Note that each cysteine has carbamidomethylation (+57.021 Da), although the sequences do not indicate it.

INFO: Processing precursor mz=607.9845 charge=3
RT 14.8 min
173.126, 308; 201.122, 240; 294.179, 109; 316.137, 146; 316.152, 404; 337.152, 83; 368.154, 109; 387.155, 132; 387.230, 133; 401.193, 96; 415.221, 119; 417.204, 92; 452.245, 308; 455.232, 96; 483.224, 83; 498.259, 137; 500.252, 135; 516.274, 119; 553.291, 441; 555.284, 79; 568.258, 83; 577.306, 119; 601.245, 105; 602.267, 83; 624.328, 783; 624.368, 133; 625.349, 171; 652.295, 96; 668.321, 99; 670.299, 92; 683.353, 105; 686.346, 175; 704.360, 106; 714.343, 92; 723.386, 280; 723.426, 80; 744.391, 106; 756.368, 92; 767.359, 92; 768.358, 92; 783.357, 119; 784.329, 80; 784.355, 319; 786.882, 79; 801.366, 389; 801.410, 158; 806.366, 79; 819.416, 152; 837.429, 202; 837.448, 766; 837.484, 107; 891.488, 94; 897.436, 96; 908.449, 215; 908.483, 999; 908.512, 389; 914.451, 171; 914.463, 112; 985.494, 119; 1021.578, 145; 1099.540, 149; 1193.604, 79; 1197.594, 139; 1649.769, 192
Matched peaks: 294.179 y2 +FK | 452.245 y4 +TG | 553.291 y5 +T | 624.328 y6 +A | 837.448 y8 +NV | 908.483 y9 +A | 1021.578 y10 +I | 704.360 y14^2 | 201.122 b2 +SL | 316.152 b3 +D | 415.221 b4 +V | 516.274 b5 +T | 801.366 b8 +GNN | 914.463 b9 +I | 985.494 b10 +A | 1099.540 b11 +N | 498.259 b5-H2O | 555.284 b6-H2O | 670.299 b7-NH3 | 783.357 b8-H2O | 784.355 b8-NH3 | 897.436 b9-NH3 | 173.126 a2
Matches:
  SLDVTGNNIANVATTGFK [99%]
Modifications: none; Molecular formula: C78H128N22O28; Calculated monoisotopic mass: 1820.9268 Da; Mass error: +2.6 ppm; Cleavages seen: 12 of 17; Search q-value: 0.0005; Measured neutral mass: 1820.932 Da; Order not shown by the fragments: S1-L2, G6-N8, T15-G16, F17-K18

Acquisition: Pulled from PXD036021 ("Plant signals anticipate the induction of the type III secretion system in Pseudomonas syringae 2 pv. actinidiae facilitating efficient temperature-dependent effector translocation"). The sample derives from Pseudomonas syringae. Sample conditions: material: culture supernatant (secretome); medium: hrp-inducing minimal medium (HIM). The proteins underwent trypsin digestion. Recorded on TripleTOF 5600.